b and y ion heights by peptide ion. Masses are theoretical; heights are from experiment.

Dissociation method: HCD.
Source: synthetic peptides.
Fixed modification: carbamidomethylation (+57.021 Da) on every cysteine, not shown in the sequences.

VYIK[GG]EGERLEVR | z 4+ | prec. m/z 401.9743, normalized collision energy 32
615.333 : 100 y9++
494.265 : 92 y8++
429.743 : 59 y7++
274.187 : 45 y2
175.119 : 18 y1
263.139 : 18 b2
671.875 : 16 y10++
336.711 : 8 y5++
516.314 : 7 y4
448.253 : 6 y10+++
401.233 : 3 y6++
403.230 : 3 y3

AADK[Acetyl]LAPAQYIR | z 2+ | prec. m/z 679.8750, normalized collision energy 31
747.415 : 100 y6
818.452 : 84 y7
931.536 : 41 y8
428.214 : 16 b4
541.298 : 11 b5
175.119 : 8 y1
612.335 : 5 b6
143.081 : 3 b2
258.108 : 3 b3
451.266 : 3 y3
650.362 : 3 y5
1101.641 : 3 y9
1216.668 : 3 y10
288.203 : 2 y2
579.325 : 2 y4
374.211 : 1 y6++

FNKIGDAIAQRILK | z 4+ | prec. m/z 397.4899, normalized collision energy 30
728.478 : 100 y6
364.742 : 72 y6++
542.827 : 60 y10++
147.113 : 48 y1
456.803 : 33 y8++
657.441 : 28 y5
421.285 : 23 y7++
480.628 : 17 y13+++
260.197 : 15 y2
514.317 : 13 y9++
529.382 : 11 y4
841.562 : 11 y7
442.614 : 10 y12+++
503.298 : 8 b4
746.383 : 8 b7
262.119 : 7 b2
329.224 : 6 y5++
1084.647 : 6 y10
912.599 : 5 y8
187.144 : 4 y3++
560.319 : 4 b5
338.177 : 3 b6++
405.560 : 3 b11+++

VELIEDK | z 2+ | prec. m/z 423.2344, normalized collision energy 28
617.350 : 100 y5
746.393 : 57 y6
229.118 : 54 b2
262.140 : 38 y2
391.182 : 33 y3
504.266 : 29 y4
147.113 : 28 y1
342.202 : 2 b3

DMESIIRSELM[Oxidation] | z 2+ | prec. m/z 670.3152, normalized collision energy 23
764.397 : 100 y6
166.053 : 79 y1
651.313 : 56 y5
964.513 : 56 y8
279.137 : 49 y2
1174.577 : 47 b10
247.075 : 39 b2
376.117 : 36 b3
1061.493 : 36 b9
463.149 : 28 b4
877.481 : 26 y7
1093.556 : 25 y9
845.419 : 23 b7
547.282 : 22 y9++
495.212 : 19 y4
576.233 : 18 b5
689.317 : 12 b6
612.802 : 9 y10++
531.250 : 8 b9++
587.792 : 7 b10++
932.451 : 6 b8
466.729 : 3 b8++

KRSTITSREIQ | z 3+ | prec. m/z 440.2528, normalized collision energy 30
530.299 : 100 b9++
733.384 : 95 y6
586.841 : 75 b10++
147.076 : 72 y1
632.336 : 54 y5
293.687 : 15 b5++
473.283 : 13 b4
586.367 : 13 b5
465.778 : 9 b8++
367.196 : 7 y6++
237.145 : 5 b4++
545.304 : 5 y4
260.160 : 4 y2
344.211 : 4 b6++
389.203 : 4 y3

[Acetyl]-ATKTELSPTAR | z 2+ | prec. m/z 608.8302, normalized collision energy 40
874.463 : 100 y8
644.373 : 48 y6
773.404 : 47 b7
531.289 : 35 y5
444.257 : 31 y4
175.119 : 25 y1
1002.558 : 12 y9
246.156 : 6 y2
215.103 : 4 b2
347.204 : 2 y3
501.783 : 2 y9++
573.288 : 2 b5
1103.605 : 2 y10
343.198 : 1 b3

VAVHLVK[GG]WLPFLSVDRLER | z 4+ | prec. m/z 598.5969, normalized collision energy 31
616.343 : 100 y10++
411.231 : 10 y10+++
672.885 : 8 y11++
765.925 : 8 y12++
580.851 : 7 b9++
619.393 : 7 b6
520.324 : 6 b5
567.817 : 6 y9++
764.771 : 5 y18+++
494.283 : 4 y8++
524.309 : 4 b8++
171.113 : 3 b2
861.531 : 3 b7
175.119 : 2 y1
407.240 : 2 b4
573.347 : 2 y4
708.069 : 2 y16+++
741.092 : 2 y17+++
1047.610 : 2 b8
287.177 : 1 y4++
431.269 : 1 b7++
591.665 : 1 y13+++
886.994 : 1 y13++
993.070 : 1 y15++
1160.694 : 1 b9

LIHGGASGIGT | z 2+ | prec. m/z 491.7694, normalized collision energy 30
693.368 : 100 b8
177.087 : 74 y2
806.452 : 69 b9
120.066 : 55 y1
364.234 : 28 b3
863.473 : 21 b10
549.314 : 16 b6
636.346 : 10 b7
421.256 : 7 b4
227.175 : 5 b2
478.277 : 5 b5
347.193 : 3 y4

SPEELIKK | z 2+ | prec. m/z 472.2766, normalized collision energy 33
275.208 : 100 y2
428.761 : 67 y7++
147.113 : 53 y1
759.461 : 31 y6
630.419 : 18 y5
185.092 : 16 b2
501.376 : 11 y4
443.177 : 8 b4
556.261 : 8 b5
388.292 : 7 y3
314.135 : 6 b3
856.514 : 4 y7
797.440 : 3 b7
669.345 : 2 b6

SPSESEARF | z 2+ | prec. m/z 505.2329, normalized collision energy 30
461.717 : 100 y8++
825.374 : 92 y7
609.299 : 62 y5
185.092 : 46 b2
738.342 : 31 y6
393.224 : 18 y3
522.267 : 14 y4
272.124 : 9 b3
401.167 : 9 b4
422.693 : 7 b8++
922.427 : 4 y8
322.187 : 3 y2
413.190 : 3 y7++
166.086 : 2 y1